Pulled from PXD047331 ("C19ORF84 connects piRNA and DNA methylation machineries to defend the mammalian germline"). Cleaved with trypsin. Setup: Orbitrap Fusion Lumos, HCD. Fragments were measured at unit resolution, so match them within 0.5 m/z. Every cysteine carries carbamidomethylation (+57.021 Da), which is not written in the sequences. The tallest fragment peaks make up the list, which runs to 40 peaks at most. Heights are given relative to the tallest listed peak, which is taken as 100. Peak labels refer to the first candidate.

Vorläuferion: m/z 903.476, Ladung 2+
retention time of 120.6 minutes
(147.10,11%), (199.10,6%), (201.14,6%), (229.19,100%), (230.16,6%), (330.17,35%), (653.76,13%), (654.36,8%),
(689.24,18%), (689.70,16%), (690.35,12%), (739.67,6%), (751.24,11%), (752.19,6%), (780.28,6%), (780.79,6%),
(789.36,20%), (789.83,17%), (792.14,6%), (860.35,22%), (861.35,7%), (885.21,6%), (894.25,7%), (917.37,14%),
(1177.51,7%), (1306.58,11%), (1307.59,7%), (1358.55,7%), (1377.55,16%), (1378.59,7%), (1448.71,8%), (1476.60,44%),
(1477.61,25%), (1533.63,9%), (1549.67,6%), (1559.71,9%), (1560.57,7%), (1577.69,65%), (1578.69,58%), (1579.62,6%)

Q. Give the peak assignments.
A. 229.19 -> y2 +PL, 330.17 -> y3 +T, 860.35 -> b7, 917.37 -> b8 +G, 1177.51 -> b10 +PY, 1306.58 -> b11 +E, 653.76 -> b11++, 1377.55 -> b12 +A, 689.24 -> b12++, 1476.60 -> b13 +V, 1577.69 -> b14 +T, 789.36 -> b14++, 1559.71 -> b14-H2O, 780.28 -> b14-H2O++, 1448.71 -> a13, 1549.67 -> a14, 894.25 -> precursor-H2O++, 861.35 -> b7 isotope, 1307.59 -> b11 isotope, 1378.59 -> b12 isotope, 1477.61 -> b13 isotope, 1560.57 -> b14-H2O isotope, 1578.69 -> b14 isotope

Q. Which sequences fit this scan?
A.
1) LREQYGLGPYEAVTPL, probability 99%